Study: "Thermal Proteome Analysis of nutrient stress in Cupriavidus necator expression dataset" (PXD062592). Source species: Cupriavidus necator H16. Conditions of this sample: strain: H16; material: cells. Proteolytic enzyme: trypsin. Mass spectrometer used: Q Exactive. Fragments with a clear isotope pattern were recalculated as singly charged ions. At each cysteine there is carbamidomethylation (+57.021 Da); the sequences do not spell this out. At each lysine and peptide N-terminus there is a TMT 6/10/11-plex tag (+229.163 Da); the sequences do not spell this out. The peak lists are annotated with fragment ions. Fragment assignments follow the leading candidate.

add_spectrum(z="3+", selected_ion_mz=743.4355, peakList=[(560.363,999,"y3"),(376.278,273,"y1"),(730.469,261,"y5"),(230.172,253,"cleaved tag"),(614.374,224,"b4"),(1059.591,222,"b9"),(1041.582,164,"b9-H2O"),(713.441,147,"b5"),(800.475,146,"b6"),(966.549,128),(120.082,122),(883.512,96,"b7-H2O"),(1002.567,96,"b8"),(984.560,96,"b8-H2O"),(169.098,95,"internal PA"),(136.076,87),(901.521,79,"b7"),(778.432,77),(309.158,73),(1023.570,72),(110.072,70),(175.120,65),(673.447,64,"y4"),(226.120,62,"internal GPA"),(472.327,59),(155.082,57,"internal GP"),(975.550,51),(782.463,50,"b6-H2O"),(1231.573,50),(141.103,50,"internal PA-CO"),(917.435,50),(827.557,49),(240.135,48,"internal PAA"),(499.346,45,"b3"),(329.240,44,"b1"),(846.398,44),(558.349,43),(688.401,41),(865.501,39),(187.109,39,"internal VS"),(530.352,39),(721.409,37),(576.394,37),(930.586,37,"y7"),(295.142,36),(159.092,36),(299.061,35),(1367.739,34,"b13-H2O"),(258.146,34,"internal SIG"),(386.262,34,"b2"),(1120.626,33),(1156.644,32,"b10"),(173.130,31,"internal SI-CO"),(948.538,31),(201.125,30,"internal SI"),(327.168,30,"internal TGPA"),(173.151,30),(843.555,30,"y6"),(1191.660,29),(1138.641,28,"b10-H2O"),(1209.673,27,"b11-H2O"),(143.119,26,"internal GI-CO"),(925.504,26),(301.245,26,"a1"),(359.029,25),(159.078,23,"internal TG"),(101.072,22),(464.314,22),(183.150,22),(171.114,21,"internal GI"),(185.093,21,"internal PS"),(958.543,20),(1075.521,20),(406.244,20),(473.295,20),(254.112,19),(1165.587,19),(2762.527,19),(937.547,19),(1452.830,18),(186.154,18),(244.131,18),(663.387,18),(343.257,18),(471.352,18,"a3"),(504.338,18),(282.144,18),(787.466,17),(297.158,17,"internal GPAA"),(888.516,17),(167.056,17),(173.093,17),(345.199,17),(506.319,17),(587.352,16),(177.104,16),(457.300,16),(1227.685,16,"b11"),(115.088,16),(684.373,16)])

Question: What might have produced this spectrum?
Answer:
- VGIDVSTTGPAASIGIPSK (very high)

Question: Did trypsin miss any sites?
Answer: None.

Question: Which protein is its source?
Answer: ABC transporter substrate-binding protein (H16_A3003, Q0K7E2), residues 28 to 46.

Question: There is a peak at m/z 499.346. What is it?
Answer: That's b3 at m/z 499.346, in other words the first 3 residues (VGI), charge 1+.

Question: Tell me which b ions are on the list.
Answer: b1, b2, b3, b4, b5, b6, b7, b8, b9, b10 and b11.